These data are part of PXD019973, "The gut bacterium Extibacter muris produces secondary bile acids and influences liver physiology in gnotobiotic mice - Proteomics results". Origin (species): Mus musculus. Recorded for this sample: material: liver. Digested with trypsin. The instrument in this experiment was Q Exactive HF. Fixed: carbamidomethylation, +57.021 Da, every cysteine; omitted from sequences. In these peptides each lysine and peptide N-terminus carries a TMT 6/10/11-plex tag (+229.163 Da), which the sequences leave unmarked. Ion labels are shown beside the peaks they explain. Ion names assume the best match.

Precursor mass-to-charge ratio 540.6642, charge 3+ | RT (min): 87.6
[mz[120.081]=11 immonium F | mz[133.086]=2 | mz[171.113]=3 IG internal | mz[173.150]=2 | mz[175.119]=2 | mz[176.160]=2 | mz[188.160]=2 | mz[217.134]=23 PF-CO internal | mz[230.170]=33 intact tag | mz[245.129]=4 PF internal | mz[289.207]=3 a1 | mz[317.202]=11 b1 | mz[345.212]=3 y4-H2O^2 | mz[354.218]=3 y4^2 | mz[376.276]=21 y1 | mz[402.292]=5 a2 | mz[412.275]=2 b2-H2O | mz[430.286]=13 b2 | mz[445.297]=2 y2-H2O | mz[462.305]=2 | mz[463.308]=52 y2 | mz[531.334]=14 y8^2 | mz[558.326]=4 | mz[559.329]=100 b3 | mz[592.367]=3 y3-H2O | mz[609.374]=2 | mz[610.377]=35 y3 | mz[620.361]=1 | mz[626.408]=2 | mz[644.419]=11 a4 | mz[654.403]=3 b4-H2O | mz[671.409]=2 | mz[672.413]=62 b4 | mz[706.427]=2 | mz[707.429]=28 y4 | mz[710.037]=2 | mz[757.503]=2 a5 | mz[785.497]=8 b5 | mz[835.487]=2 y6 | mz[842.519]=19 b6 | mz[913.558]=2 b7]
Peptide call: SLEIIGAPFSK
Est. probability: 99%
Mods: only the fixed ones; Theoretical neutral mass: 1618.9700 Da; Intensity explained: 95%; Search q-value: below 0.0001; Order not shown by the fragments: none